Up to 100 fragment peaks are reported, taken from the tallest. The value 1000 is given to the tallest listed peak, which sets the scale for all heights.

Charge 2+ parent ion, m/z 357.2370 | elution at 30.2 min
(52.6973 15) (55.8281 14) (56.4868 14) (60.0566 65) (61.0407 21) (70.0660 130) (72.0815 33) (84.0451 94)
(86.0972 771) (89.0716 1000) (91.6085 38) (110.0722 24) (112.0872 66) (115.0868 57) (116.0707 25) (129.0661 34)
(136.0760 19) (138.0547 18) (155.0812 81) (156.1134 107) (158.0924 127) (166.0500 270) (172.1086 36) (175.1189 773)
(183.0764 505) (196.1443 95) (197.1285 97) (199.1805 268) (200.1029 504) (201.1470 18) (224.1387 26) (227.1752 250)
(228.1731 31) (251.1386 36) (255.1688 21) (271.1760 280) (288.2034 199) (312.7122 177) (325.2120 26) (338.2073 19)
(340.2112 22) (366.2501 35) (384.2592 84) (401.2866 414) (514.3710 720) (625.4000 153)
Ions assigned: y1 (175.1189), y2 (288.2034), y3 (401.2866), y4 (514.3710), b3 (200.1029), y1-NH3 (158.0924), y2-NH3 (271.1760), y3-NH3 (384.2592), y6-NH3 (625.4000), a2 (115.0868), a3 (172.1086), internal-AG (129.0661), internal-LL-CO (199.1805), internal-LL (227.1752), Imm-L/I (86.0972), Imm-R-NH3 (112.0872)
Proposed peptide: AAGLLLR - very low, 30%; AAGILLR - very low, 30%; AAGLLIR - very low, 30%
The sequence fits with Ile and with Leu.
Precursor neutral mass: 712.459 Da

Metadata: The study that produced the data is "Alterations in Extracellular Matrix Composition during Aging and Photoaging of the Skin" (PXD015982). Species: Homo sapiens. Sample details: material: skin, hip; extract: cellular fraction (NaCl/CHAPS). Enzyme: trypsin. Instrument | LTQ Orbitrap Velos.